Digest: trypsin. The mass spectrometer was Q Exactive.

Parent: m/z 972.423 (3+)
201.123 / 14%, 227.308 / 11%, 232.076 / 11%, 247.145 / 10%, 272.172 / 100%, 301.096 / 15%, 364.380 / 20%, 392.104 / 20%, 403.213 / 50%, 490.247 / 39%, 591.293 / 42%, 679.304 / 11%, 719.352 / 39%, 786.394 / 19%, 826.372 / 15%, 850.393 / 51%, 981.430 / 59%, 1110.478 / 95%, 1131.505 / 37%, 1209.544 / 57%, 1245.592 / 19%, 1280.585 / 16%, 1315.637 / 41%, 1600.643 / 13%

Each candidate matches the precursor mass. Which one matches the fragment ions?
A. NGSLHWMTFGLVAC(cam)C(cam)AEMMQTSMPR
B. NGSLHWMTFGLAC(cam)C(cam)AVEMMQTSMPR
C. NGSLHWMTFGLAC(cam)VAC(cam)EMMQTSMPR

The peptide is NGSLHWMTFGLAC(cam)C(cam)AVEMMQTSMPR (B). Count the b and y ions that match: 10 for A, 14 for B and 12 for C.

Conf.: almost certain
Peak assignments: y(2) 272.17, y(3) 403.21, y(4) 490.25, y(5) 591.29, y(6) 719.35, y(7) 850.39, y(8) 981.43, y(9) 1110.48, y(10) 1209.54, y(11) 1280.59, y(13) 1600.64, b(7) 826.37, b(10) 1131.51, b(12) 1315.64, internal SL 201.12, internal AC(cam) 232.08, internal AC(cam)C(cam) 392.10